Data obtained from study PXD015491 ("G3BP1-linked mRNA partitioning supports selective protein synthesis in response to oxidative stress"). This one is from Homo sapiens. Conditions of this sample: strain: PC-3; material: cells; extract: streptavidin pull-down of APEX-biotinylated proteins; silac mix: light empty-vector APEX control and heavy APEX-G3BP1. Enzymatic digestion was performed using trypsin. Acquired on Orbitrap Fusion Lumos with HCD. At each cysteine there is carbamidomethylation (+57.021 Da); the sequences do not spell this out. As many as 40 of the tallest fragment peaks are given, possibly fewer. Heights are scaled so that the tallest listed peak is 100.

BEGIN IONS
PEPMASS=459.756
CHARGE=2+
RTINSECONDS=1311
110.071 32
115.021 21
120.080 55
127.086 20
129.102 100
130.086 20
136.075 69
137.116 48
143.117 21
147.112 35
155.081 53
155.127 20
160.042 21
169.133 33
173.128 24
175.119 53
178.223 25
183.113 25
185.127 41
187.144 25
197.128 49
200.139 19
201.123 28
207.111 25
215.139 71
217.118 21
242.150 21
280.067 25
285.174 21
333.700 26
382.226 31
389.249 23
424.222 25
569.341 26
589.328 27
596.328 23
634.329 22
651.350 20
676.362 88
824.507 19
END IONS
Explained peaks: 147.112: y1 +K, 424.222: y3 +YN, 651.350: y5 +QV, 155.081: b2 +[Delta:H(2)C(2)]-AG, 129.102: y1-H2O, 130.086: y1-NH3, 634.329: y5-NH3, 127.086: a2, 136.075: imm. Y
Ranked matches:
#1 [Delta:H(2)C(2)]-AGLQVYNK [85%]
PTMs: an acetaldehyde adduct on the N-terminus
Monoisotopic mass: 917.4971 Da
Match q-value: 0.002
Protein's organism: Homo sapiens
Observed mass: 917.497 Da